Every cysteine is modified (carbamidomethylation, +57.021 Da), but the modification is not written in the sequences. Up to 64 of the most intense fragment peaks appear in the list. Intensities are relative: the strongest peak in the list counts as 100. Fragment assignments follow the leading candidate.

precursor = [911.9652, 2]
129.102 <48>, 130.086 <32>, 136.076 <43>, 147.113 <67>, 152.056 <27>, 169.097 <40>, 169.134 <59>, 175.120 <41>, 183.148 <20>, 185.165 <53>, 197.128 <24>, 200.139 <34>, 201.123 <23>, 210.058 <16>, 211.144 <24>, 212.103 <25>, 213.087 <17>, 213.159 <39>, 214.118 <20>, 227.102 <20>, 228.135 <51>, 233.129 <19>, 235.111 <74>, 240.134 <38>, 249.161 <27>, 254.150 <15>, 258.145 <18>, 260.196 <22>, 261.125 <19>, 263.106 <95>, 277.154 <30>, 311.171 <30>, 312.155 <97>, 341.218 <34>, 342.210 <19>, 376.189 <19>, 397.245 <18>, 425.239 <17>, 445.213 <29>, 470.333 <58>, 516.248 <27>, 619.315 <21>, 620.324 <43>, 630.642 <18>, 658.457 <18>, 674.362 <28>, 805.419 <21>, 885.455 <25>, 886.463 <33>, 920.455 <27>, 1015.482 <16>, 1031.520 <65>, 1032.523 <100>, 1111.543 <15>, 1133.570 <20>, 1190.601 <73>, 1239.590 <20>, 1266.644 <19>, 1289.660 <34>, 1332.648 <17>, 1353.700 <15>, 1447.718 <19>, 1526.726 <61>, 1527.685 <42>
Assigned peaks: {"147.113": "y1+ +K", "620.324": "y6+", "920.455": "y9+ +SNV", "1133.570": "y12+ +GGV", "1190.601": "y13+ +G", "1289.660": "y14+ +V", "1447.718": "y16+ +SA", "263.106": "b2+ +M[+31.9898]V", "376.189": "b3+ +L", "129.102": "y1-H2O+", "130.086": "y1-NH3+", "445.213": "b4-H2O+", "516.248": "b5-H2O+", "885.455": "b10-H2O+", "235.111": "a2+", "214.118": "internal VGG", "228.135": "internal AVG", "240.134": "internal SAV-H2O", "258.145": "internal SAV"}
Sequence: M[+31.9898]VLSAVGGGVSNVSSLADK
Probability correct: 0.35
Neutral mass: 1821.916 Da

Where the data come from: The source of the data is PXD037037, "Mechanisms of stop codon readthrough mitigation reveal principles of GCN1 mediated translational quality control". Organisms in this study: Caenorhabditis elegans and Homo sapiens. Protein digestion was performed with trypsin. The peptide ions were fragmented by HCD; the mass spectrometer was Q Exactive HF.